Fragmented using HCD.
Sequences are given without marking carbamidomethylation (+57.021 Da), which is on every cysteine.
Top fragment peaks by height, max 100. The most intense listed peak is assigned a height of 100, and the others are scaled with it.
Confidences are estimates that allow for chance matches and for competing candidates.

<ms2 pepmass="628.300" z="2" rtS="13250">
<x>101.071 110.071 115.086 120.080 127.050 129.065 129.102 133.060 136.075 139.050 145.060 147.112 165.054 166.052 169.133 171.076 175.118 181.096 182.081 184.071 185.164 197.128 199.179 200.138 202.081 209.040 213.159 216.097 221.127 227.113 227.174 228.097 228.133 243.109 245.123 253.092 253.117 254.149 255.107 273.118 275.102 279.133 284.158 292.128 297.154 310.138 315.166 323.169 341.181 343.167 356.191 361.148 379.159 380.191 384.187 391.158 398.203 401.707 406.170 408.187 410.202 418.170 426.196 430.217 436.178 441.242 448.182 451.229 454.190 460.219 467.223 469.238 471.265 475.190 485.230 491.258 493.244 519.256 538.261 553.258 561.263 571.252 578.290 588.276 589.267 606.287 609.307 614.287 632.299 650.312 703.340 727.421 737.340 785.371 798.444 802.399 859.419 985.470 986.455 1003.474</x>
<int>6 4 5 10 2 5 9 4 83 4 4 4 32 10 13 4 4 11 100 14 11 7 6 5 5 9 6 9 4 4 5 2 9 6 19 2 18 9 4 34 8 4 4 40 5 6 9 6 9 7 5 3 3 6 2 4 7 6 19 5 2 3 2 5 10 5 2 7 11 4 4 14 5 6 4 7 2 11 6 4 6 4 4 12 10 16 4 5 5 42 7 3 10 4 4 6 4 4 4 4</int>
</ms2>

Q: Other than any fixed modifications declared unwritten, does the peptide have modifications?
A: Negative.

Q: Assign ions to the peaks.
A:
182.08  y1
253.12  y2
310.14  y3
454.19  y5
553.26  y6
650.31  y7
737.34  y8
292.13  b2
406.17  b3
519.26  b4
606.29  b5
703.34  b6
802.40  b7
859.42  b8
1003.47  b10
379.16  y4-H2O
436.18  y5-H2O
632.30  y7-H2O
275.10  b2-NH3
588.28  b5-H2O
589.27  b5-NH3
785.37  b7-NH3
985.47  b10-H2O
986.46  b10-NH3
491.26  a4
578.29  a5
127.05  int. GS-H2O
129.07  int. GA
145.06  int. GS
169.13  int. PV-CO
184.07  int. GSG-H2O
197.13  int. PV
200.14  int. NL-CO
202.08  int. GSG
216.10  int. SGA
228.13  int. NL
243.11  int. QN
254.15  int. PVG
273.12  int. GSGA
284.16  int. SPV
297.15  int. NLS-H2O
315.17  int. NLS
341.18  int. SPVG
356.19  int. QNL
398.20  int. PVGSG
469.24  int. PVGSGA
101.07  imm(Q)
136.08  imm(Y)

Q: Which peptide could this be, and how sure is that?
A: YQNLSPVGSGAY [secure]

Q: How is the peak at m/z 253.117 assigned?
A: The peak at m/z 253.117 is the ion y2, which here means the last 2 residues (AY), charge 1+.